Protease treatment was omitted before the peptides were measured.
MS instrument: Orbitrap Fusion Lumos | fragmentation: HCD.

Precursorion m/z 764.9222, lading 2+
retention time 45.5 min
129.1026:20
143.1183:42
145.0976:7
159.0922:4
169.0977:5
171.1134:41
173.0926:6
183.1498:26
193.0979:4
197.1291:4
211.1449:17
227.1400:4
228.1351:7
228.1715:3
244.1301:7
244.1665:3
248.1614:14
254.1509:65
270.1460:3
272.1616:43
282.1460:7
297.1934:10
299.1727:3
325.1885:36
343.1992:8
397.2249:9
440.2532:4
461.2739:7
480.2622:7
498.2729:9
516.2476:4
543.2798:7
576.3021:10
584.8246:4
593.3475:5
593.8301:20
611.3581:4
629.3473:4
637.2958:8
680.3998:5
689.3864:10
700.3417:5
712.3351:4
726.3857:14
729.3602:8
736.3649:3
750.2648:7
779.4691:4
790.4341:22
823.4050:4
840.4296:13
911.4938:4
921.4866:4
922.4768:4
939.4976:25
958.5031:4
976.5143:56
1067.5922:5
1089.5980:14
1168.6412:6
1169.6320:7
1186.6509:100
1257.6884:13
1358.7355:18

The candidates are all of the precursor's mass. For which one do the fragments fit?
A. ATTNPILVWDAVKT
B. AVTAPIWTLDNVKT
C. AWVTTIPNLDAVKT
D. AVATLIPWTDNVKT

(B)

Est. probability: 0.99
Fragment matches: {"143.1183": "a2", "145.0976": "internal-TA-CO", "159.0922": "immonium W", "169.0977": "internal-AP", "171.1134": "b2", "173.0926": "internal-TA", "183.1498": "internal-PI-CO", "211.1449": "internal-PI", "228.1715": "internal-VK", "244.1665": "a3", "248.1614": "y2", "254.1509": "b3-H2O", "270.1460": "internal-TAP", "272.1616": "b3", "325.1885": "b4-H2O", "343.1992": "b4", "397.2249": "internal-PIW", "440.2532": "b5", "461.2739": "y4", "498.2729": "internal-PIWT", "516.2476": "internal-WTLD", "576.3021": "y5", "584.8246": "y10-H2O++", "593.8301": "y10++", "611.3581": "internal-PIWTL", "629.3473": "y11++", "689.3864": "y6", "726.3857": "internal-PIWTLD", "790.4341": "y7", "958.5031": "y8-H2O", "976.5143": "y8", "1089.5980": "y9", "1168.6412": "y10-H2O", "1169.6320": "y10-NH3", "1186.6509": "y10", "1257.6884": "y11", "1358.7355": "y12"}